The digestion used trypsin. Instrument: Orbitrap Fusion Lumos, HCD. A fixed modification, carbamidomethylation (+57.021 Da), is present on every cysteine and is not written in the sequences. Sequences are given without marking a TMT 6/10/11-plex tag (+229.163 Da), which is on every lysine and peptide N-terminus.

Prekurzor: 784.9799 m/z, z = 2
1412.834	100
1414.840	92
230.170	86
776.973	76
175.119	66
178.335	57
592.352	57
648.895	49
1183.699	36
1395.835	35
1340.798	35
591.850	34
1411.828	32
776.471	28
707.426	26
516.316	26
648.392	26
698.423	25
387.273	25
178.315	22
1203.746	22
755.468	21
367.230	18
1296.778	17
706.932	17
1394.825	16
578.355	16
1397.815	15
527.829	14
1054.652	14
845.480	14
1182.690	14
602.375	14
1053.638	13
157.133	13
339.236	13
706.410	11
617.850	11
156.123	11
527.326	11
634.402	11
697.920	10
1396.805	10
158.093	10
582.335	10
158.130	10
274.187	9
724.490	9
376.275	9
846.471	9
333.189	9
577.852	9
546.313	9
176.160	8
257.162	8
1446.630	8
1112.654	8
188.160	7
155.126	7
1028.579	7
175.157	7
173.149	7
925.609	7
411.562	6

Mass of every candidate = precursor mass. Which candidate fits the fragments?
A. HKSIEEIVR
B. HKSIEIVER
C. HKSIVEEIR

Answer: A (HKSIEEIVR). Matched b and y ions: 14 for A, 9 for B and 6 for C.

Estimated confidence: almost certain, 99%
Fragment ions: intact tag = 230.170 | y1 = 175.119 | b6++ = 591.850 | p-NH3++ = 776.471 | y4 = 516.316 | b7++ = 648.392 | y3 = 387.273 | b1 = 367.230 | b8 = 1394.825 | y7 = 845.480 | b6 = 1182.690 | b5 = 1053.638 | a1 = 339.236 | b5++ = 527.326 | b8++ = 697.920 | y1-NH3 = 158.093 | y2 = 274.187 | b2 = 724.490 | y2-NH3 = 257.162